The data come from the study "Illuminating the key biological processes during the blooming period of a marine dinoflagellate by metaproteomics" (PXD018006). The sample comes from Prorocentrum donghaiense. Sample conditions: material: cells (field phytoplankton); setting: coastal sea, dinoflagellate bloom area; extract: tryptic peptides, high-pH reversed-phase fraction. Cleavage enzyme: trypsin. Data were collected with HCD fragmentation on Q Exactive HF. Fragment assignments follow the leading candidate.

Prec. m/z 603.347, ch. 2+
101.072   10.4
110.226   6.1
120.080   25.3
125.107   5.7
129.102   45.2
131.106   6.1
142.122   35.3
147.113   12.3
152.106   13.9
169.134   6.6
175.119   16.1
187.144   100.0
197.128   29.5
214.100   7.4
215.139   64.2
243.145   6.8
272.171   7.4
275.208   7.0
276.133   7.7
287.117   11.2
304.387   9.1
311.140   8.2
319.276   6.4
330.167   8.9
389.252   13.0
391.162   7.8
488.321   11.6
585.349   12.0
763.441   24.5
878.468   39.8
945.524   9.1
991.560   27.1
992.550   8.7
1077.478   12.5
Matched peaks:
y1 147.113
y2 275.208
y3 389.252
y4 488.321
y6 763.441
y7 878.468
y8 991.560
b2 215.139
y1-18 129.102
b2-18 197.128
a2 187.144
int. NK 243.145
int. FQ 276.133
int. TLD 330.167
int. DFQ 391.162
imm Q 101.072
imm F 120.080
Assignment: LTLDFQVNKK 99%
Modifications: none | Formula: C55H92N14O16 | Calculated mass: 1204.6816 Da | Backbone bonds with an ion: 7 of 9 | Observed mass: 1204.679 Da | Order not shown by the fragments: L1-T2, F5-Q6